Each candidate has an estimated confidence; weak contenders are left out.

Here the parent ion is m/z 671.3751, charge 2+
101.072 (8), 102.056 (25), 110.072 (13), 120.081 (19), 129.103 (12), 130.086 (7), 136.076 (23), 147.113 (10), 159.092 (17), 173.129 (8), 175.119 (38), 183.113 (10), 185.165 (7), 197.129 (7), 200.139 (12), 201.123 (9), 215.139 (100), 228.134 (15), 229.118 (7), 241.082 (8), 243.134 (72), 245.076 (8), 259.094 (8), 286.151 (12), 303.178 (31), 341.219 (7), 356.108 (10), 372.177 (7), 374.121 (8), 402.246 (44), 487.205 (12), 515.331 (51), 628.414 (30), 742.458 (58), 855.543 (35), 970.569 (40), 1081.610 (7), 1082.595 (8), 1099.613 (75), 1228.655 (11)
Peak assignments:
- 175.12: y1
- 303.18: y2
- 402.25: y3
- 515.33: y4
- 628.41: y5
- 742.46: y6
- 855.54: y7
- 970.57: y8
- 1099.61: y9
- 1228.66: y10
- 243.13: b2
- 372.18: b3
- 487.21: b4
- 286.15: y2-NH3
- 1081.61: y9-H2O
- 1082.60: y9-NH3
- 215.14: a2
- 200.14: internal LN-CO
- 201.12: internal DL-CO
- 228.13: internal LN
- 229.12: internal DL
- 241.08: internal EE-H2O
- 245.08: internal ED
- 259.09: internal EE
- 341.22: internal LNL
- 356.11: internal EED-H2O
- 374.12: internal EED
- 101.07: immonium Q
- 102.06: immonium E
Match: LEEDLNLLVQR, very strong
Modified residues: none | Formula: C58H100N16O20 | Calculated mass: 1340.7300 Da | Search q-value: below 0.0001 | Neutral mass: 1340.736 Da | Residues whose order the peaks leave open: none

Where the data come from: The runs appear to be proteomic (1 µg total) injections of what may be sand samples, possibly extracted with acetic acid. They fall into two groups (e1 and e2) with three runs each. Protease used: trypsin. Precursors were fragmented using HCD.